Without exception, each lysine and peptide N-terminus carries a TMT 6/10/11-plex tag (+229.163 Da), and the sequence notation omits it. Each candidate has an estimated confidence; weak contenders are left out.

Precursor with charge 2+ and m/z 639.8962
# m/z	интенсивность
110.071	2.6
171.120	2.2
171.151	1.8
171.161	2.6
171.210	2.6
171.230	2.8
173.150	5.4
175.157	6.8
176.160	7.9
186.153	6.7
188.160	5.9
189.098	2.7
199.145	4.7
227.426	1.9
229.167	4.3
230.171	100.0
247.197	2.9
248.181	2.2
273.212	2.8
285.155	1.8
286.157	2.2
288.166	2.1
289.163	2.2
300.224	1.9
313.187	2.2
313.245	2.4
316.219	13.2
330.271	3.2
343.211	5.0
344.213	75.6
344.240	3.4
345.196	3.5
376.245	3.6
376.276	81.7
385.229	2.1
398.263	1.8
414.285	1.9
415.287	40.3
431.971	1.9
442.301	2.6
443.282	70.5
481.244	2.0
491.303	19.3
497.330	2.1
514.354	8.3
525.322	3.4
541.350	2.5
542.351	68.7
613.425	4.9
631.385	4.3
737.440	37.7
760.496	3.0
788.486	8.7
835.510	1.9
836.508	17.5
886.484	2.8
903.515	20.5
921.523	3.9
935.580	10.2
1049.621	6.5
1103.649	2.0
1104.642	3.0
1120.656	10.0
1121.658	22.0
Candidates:
1. NVVVFDK: fairly confident
Modified residues: only the fixed ones
Molecular formula: C54[13C]8H101N11[15N]2O15
Backbone bonds with an ion: 5 of 6
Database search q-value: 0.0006
Precursor neutral mass: 1277.778 Da
Identified fragments: int VV-CO = 171.151; int VV = 199.145; whole tag = 230.171; a1 = 316.219; b1 = 344.213; y1 = 376.276; a2 = 415.287; b2 = 443.282; y2 = 491.303; a3 = 514.354; b3-NH3 = 525.322; b3 = 542.351; parent-NH3 2+ = 631.385; y4 = 737.440; a5 = 760.496; b5 = 788.486; y5 = 836.508; b6-NH3 = 886.484; b6 = 903.515; y6 = 935.580

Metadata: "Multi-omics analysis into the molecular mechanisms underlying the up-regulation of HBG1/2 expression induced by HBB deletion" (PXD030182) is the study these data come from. Organism(s): Homo sapiens. Sample conditions: strain: HUDEP2; material: cells; mixed conditions: wild type and HBB knockout. Digestion: trypsin. Tandem mass spectra were obtained on LTQ Orbitrap by means of HCD fragmentation.